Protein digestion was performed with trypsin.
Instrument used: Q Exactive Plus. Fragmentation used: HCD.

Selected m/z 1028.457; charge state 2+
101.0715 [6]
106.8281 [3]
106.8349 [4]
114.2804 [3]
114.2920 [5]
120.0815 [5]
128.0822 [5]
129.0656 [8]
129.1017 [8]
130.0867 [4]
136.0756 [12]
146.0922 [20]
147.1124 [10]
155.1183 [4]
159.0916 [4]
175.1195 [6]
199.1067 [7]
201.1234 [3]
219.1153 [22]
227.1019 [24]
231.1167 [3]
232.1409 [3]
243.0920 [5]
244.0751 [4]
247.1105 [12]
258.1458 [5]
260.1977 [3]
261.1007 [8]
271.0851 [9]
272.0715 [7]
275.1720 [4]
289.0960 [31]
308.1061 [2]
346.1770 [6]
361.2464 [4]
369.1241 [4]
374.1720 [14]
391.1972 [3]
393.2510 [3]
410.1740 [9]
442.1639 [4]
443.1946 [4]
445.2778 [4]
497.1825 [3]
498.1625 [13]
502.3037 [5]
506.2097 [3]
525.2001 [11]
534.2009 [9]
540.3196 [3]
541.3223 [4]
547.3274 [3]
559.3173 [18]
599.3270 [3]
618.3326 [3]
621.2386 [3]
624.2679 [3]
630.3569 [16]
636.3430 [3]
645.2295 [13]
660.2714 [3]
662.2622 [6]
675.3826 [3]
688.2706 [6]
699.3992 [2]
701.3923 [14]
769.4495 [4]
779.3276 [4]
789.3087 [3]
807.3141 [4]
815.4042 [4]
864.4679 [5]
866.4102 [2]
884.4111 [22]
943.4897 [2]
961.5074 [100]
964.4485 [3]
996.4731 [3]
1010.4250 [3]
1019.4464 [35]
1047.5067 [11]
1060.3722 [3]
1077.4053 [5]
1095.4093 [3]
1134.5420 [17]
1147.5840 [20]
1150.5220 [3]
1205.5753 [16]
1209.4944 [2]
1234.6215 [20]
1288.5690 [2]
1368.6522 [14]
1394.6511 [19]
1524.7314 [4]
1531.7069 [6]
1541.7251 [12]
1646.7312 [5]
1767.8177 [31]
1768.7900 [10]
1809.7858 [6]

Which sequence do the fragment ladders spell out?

The neutral mass is 2054.899 Da for the 2+ precursor at m/z 1028.457.

y series, reading in from the C-terminus, initial value water plus a proton (19.018):
y1 147.1124: +128.0946 = K
y2 275.1720: +128.0596 = Q
y4 445.2778: +170.1058 = perhaps A + V, or G + L/I (order unknown)
y5 502.3037: +57.0259 = G
y6 559.3173: +57.0136 = G
y7 630.3569: +71.0396 = A
y8 701.3923: +71.0354 = A
y9 864.4679: +163.0756 = Y
y10 961.5074: +97.0395 = P
y11 1147.5840: +186.0766 = W
y12 1234.6215: +87.0375 = S
y13 1394.6511: +160.0296 = C(+57.02)
y14 1541.7251: +147.0740 = F
y16 1767.8177: +226.0926 = perhaps E + P (order unknown)
Difference between MH+ and the last y ion: 288.09 = perhaps C(+57.02) + Q (order unknown)

b ions: N-terminus first, starting mass one proton (1.007):
b2 289.0960: +288.0887 = perhaps C(+57.02) + Q (order unknown)
b 662.2622: +373.1662 = residues left unassigned
b 1095.4093: +433.1471 = residues left unassigned

These steps get as far as [gap 288.0887][gap 226.0926]FC[Carbamidomethyl]SWPYAAGG[gap 170.1058]QK, leaving the gaps open.

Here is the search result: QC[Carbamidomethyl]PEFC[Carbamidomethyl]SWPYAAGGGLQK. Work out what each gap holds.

Gap 288.0887 -> QC[Carbamidomethyl] (288.089)
Gap 226.0926 -> PE (226.095)
Gap 170.1058 -> GL (170.106)
The peptide's calculated mass is 2054.898 Da.

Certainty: 99%
Ions assigned:
  101.0715 a1
  120.0815 imm. F
  129.0656 int AG
  129.1017 y1-H2O
  130.0867 y1-NH3
  136.0756 imm. Y
  147.1124 y1
  159.0916 imm. W
  199.1067 int PE-CO
  227.1019 int PE
  258.1458 y2-NH3
  261.1007 a2
  271.0851 b2-H2O
  272.0715 b2-NH3
  275.1720 y2
  289.0960 b2
  308.1061 int FC[Carbamidomethyl]
  369.1241 b3-NH3
  374.1720 int PEF
  445.2778 y4
  497.1825 b4-H2O
  498.1625 b4-NH3
  502.3037 y5
  534.2009 int C[Carbamidomethyl]PEF
  559.3173 y6
  630.3569 y7
  645.2295 b5-NH3
  662.2622 b5
  701.3923 y8
  807.3141 int PEFC[Carbamidomethyl]SW
  864.4679 y9
  884.4111 y16²⁺
  961.5074 y10
  1019.4464 prec-H2O²⁺
  1077.4053 b8-H2O
  1095.4093 b8
  1147.5840 y11
  1234.6215 y12
  1394.6511 y13
  1541.7251 y14
  1767.8177 y16